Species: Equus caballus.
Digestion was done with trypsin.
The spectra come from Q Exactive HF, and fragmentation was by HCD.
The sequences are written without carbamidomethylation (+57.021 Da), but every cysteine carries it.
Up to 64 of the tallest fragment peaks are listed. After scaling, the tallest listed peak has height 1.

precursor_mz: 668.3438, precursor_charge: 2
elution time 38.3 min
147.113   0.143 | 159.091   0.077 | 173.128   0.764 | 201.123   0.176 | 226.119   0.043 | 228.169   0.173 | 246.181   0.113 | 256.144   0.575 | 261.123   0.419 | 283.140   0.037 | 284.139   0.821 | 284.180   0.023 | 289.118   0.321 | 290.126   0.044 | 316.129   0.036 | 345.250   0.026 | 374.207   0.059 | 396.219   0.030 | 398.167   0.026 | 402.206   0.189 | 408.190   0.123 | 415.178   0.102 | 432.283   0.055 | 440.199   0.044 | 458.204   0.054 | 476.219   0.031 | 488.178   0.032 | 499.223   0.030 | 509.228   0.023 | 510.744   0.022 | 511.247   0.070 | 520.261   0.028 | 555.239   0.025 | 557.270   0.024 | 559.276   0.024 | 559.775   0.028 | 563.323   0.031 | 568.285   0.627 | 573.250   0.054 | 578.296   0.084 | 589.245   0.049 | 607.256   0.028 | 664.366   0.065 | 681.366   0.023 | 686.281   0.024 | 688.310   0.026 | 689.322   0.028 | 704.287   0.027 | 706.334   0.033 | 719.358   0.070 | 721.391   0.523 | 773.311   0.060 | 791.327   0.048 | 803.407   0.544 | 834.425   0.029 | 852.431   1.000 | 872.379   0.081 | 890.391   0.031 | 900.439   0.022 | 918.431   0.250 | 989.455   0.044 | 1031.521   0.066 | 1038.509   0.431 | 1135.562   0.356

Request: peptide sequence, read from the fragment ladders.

In neutral form, the 2+ precursor at m/z 668.3438 has a mass of 1334.673 Da.

y ions in order from the C-terminus, measured from water plus a proton (19.018):
y1 147.113: +128.095 = K
y2 246.181: +99.068 = V
y3 345.250: +99.069 = V
y4 432.283: +87.033 = S
y5 563.323: +131.040 = M
y6 664.366: +101.043 = T
y7 721.391: +57.025 = G
y8 852.431: +131.040 = M
y9 1038.509: +186.078 = W
y10 1135.562: +97.053 = P
From the final y ion to the full peptide (MH+): 200.12 = possibly L/I + S, or T + V

So far the sequence reads [200.12 Da]PWMGTMSVVK, with masses in place of the unread parts.

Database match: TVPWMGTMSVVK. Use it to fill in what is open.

200.12 Da is TV, whose residues add up to 200.116.
The whole peptide comes to 1334.673 Da, against 1334.673 measured.

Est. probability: 0.99
Fragment assignments: 852.431 [y8]; 284.139 [internal-PW]; 173.128 [a2]; 568.285 [y10²⁺]; 256.144 [internal-PW-CO]; 721.391 [y7]; 1038.509 [y9]; 1135.562 [y10]; 201.123 [b2]; 228.169 [y2-H2O]; 147.113 [y1]; 246.181 [y2]; 415.178 [internal-PWM]; 159.091 [Imm-W]; 511.247 [y9-NH3²⁺]; 664.366 [y6]; 432.283 [y4]; 573.250 [internal-PWMGT]; 563.323 [y5]; 834.425 [y8-H2O]; 559.775 [y10-NH3²⁺]; 704.287 [internal-PWMGTM]; 345.250 [y3]; 559.276 [y10-H2O²⁺]